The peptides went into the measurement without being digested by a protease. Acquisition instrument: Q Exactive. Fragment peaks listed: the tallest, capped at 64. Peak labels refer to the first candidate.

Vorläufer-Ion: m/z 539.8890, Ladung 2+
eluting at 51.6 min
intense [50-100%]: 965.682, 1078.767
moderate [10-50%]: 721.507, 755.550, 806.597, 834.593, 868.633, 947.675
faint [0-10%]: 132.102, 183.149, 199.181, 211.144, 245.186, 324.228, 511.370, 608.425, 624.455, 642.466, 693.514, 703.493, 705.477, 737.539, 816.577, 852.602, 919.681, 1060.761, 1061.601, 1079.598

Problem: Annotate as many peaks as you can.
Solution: 132.102 is y1, 183.149 is a2, 211.144 is b2, 245.186 is y2, 324.228 is b3, 511.370 is internal LLRK, 608.425 is internal PLLRK, 642.466 is y5, 693.514 is a6, 703.493 is b6-18, 721.507 is b6, 755.550 is y6, 806.597 is a7, 816.577 is b7-18, 834.593 is b7, 868.633 is y7, 919.681 is a8, 947.675 is b8, 965.682 is y8, 1078.767 is prec

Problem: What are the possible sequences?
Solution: LPLLRKILL
Confidence: very high
Not ruled out: none in contention

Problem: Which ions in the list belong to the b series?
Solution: b2, b3, b6, b7 and b8.

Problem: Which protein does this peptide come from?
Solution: Inositol hexakisphosphate and diphosphoinositol-pentakisphosphate kinase 1 (PPIP5K1, Q6PFW1), residues 792 to 800.

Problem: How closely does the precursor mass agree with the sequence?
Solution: theoretical_mz=539.8892; error=-0.3 ppm.